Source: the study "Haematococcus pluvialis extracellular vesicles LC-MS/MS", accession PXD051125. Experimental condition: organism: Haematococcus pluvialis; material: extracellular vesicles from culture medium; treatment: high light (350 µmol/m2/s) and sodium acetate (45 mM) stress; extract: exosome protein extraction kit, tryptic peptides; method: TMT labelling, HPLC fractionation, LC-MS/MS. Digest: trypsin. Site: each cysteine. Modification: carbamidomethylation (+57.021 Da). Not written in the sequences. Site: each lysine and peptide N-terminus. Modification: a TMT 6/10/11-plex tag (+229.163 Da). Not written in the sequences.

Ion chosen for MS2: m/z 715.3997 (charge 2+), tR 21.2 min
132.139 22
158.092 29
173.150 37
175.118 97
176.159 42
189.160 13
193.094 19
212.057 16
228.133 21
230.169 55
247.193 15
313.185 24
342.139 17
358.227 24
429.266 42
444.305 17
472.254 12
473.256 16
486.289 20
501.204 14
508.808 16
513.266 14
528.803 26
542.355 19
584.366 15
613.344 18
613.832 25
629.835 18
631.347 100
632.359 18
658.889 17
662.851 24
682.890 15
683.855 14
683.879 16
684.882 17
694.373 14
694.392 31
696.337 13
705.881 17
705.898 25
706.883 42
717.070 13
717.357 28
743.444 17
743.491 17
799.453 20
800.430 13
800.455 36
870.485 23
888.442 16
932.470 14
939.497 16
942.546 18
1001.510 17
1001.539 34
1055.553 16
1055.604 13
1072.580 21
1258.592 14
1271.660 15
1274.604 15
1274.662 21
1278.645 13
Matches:
1. QALQEAAINSR | 99%
PTMs: only the fixed ones; Elemental formula: C57[13C]4H105N18[15N]O20; Calculated mass: 1428.7888 Da; Precursor mass error: -2.7 ppm; Matched intensity: 40%
Peak labels: 158.092 [y1-NH3] | 175.118 [y1] | 230.169 [tag ion] | 313.185 [ALQ internal] | 358.227 [b1] | 429.266 [b2] | 472.254 [y4-NH3] | 542.355 [b3] | 613.344 [y6-H2O] | 631.347 [y6] | 706.883 [precursor-NH3²⁺] | 799.453 [b5] | 870.485 [b6] | 888.442 [y8] | 1001.539 [y9] | 1055.553 [y10-NH3] | 1072.580 [y10]